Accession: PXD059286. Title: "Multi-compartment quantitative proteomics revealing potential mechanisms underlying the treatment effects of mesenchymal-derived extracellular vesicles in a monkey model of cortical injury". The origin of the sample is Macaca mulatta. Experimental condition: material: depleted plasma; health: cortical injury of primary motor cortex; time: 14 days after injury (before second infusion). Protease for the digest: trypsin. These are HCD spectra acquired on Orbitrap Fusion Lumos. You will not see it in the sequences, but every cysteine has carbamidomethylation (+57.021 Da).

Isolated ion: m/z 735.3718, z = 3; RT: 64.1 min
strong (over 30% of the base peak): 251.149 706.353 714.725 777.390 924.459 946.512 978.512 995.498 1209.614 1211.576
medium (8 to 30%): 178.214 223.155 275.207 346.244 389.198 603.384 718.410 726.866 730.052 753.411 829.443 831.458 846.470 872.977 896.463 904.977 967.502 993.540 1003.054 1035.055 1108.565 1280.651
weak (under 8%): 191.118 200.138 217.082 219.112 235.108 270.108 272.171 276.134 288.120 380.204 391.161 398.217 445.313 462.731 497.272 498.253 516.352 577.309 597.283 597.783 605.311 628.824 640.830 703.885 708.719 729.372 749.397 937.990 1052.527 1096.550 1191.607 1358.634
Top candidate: RLYGSEAFATDFQDSAVAKK
Assignment confidence: confident
Modified residues: none; Formula: C98H150N26O32; Calculated monoisotopic mass: 2203.0909 Da; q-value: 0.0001; Residues the ladder does not order: R1-S5
Identified fragments:
| m/z | ion |
|---|---|
| 191.118 | int(AF-CO) |
| 200.138 | int(AK) |
| 217.082 | int(SE) |
| 219.112 | int(AF) |
| 270.108 | int(SEA-H2O) |
| 275.207 | y2 |
| 276.134 | int(FQ) |
| 288.120 | int(SEA) |
| 346.244 | y3 |
| 389.198 | b7²⁺ |
| 391.161 | int(DFQ) |
| 445.313 | y4 |
| 462.731 | b8²⁺ |
| 497.272 | y9²⁺ |
| 498.253 | b9²⁺ |
| 516.352 | y5 |
| 577.309 | b5 |
| 597.283 | b11-H2O²⁺ |
| 597.783 | b11-NH3²⁺ |
| 603.384 | y6 |
| 605.311 | y11²⁺ |
| 640.830 | y12²⁺ |
| 706.353 | b6 |
| 718.410 | y7 |
| 729.372 | p-H2O³⁺ |
| 749.397 | a7 |
| 777.390 | b7 |
| 829.443 | y8-NH3 |
| 846.470 | y8 |
| 896.463 | a8 |
| 924.459 | b8 |
| 967.502 | a9 |
| 993.540 | y9 |
| 995.498 | b9 |
| 1096.550 | b10 |
| 1108.565 | y10 |
| 1191.607 | y11-H2O |
| 1209.614 | y11 |
| 1211.576 | b11 |
| 1280.651 | y12 |
| 1358.634 | b12 |